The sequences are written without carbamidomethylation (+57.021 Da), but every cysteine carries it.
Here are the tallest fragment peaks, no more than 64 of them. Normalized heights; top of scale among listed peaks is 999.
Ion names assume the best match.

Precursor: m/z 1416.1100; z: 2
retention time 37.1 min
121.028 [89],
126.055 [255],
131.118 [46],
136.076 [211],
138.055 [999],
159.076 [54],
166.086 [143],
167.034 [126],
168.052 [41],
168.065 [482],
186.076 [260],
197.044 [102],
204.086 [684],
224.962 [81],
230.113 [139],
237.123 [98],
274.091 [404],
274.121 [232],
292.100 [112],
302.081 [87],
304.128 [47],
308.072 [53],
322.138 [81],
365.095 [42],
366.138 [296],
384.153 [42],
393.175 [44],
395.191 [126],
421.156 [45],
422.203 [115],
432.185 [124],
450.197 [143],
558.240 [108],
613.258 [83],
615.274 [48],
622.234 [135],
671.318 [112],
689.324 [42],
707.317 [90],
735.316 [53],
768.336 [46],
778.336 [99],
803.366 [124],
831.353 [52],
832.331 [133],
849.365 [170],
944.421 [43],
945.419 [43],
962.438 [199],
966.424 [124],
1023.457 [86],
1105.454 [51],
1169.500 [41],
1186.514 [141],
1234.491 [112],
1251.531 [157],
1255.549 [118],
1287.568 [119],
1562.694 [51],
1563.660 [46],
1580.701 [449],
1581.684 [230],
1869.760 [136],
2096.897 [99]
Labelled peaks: 166.086: y1 | 237.123: y2 | 395.191: y4 | 615.274: y6 | 778.336: y7 | 1255.549: y11 | 1580.701: y14 | 1869.760: y16 | 2096.897: y18 | 274.121: b2 | 421.156: b3 | 622.234: b6 | 735.316: b7 | 849.365: b8 | 962.438: b9 | 1251.531: b11 | 1562.694: y14-H2O | 1563.660: y14-NH3 | 671.318: b7-CH4SO | 831.353: b8-H2O | 832.331: b8-NH3 | 944.421: b9-H2O | 945.419: b9-NH3 | 1105.454: b10-NH3 | 1234.491: b11-NH3 | 707.317: a7 | 230.113: int TGA | 304.128: int GYT-H2O | 322.138: int GYT | 365.095: int CM[+15.9949]G | 384.153: int GYY | 393.175: int YTGA | 136.076: imm. Y
Top hit: LCM[+15.9949]GSGLNLCEPNNKEGYYGYTGAF (prob. 99%)
Calculated mass: 2830.2037 Da | Error: +0.6 ppm | Explained intensity: 39%

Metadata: Derived from Homo sapiens. Conditions of this sample: material: urine; clinical group: healthy; extract: protein fraction (ultrafiltration retentate, digested); fraction: fraction 3-5; method: LC-MS/MS, Q Exactive. Fragmentation mode: HCD.